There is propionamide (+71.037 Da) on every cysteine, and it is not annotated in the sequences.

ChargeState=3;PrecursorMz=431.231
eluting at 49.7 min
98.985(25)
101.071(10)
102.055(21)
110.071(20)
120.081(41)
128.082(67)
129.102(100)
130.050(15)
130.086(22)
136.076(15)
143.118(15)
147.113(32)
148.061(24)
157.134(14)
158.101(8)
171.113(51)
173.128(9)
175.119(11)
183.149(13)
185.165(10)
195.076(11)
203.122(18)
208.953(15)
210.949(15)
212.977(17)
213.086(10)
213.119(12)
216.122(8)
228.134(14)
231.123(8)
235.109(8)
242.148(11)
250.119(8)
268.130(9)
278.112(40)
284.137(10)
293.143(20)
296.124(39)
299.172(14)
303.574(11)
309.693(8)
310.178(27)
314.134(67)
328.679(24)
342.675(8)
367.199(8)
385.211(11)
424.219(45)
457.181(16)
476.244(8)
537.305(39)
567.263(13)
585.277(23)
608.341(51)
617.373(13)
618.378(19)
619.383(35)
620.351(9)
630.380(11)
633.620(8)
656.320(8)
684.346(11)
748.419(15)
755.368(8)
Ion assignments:
110.07  immonium H
120.08  immonium F
129.10  y1-H2O+
130.09  y1-NH3+
136.08  immonium Y
147.11  y1+
284.14  b5-H2O++
293.14  b5++
299.17  int. ALN
310.18  y2+
342.68  b6++
424.22  y3+
457.18  int. HGFD
537.31  y4+
567.26  b5-H2O+
585.28  b5+
608.34  y5+
684.35  b6+
Proposed sequence: KHGFDVALNYK
Match confidence: 0.99
Modified residues: none | Formula: C60H90N16O16 | Calculated monoisotopic mass: 1290.6721 Da | Intensity explained: 39% | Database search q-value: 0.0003 | Residues whose order the peaks leave open: K1-D5

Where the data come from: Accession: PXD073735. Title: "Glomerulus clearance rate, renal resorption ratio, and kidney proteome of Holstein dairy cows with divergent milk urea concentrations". The sample was sourced from Bos taurus. Conditions of this sample: strain: German Holstein; material: kidney cortex and medulla; medium: total mixed ration, 15% crude protein. Enzymatic digestion was performed using trypsin. Instrument for these spectra: Q Exactive HF.